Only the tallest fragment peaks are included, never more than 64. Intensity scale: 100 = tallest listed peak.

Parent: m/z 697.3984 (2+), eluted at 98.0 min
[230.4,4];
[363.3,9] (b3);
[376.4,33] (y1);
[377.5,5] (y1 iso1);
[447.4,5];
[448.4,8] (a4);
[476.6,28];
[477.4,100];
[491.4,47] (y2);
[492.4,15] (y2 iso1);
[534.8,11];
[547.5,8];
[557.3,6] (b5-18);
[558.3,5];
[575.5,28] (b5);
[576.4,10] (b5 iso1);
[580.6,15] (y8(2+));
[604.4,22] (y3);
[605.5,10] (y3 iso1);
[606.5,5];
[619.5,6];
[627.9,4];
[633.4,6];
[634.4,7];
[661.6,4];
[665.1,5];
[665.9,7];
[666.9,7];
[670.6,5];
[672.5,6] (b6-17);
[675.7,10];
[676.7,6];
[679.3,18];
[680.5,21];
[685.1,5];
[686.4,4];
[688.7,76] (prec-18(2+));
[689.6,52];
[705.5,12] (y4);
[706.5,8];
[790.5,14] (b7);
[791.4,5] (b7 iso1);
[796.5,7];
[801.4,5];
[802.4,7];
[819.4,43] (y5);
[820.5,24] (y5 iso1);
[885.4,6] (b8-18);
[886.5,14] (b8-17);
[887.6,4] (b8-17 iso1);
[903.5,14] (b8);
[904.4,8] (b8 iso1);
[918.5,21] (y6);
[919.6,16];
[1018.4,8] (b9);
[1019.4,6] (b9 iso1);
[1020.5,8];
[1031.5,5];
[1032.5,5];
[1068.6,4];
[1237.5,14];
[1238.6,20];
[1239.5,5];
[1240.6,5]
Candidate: FSQIVNTLDK(tmt)
Probability: 0.99
Modified residues: a TMT 6/10/11-plex tag on K10 | Precursor mass error: +0.5 ppm | Bond coverage: 8 of 9 | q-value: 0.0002 | From protein: Ephrin type-B receptor 3 (Ephb3, P54754) | Protein positions: 880-889

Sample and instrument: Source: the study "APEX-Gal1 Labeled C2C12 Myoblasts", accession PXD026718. The sample originates from Mus musculus. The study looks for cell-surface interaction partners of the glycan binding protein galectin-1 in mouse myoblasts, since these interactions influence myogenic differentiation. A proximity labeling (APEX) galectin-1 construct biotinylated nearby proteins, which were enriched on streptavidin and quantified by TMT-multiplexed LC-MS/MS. Conditions of this sample: strain: C2C12; material: myoblast cells; treatment: APEX-galectin-1 proximity labeling; extract: streptavidin enrichment of biotinylated proteins. Cleavage enzyme: trypsin. MS2 spectra: CID, acquired on Orbitrap Fusion. Fragment masses are of low resolution, good to about 0.5 m/z.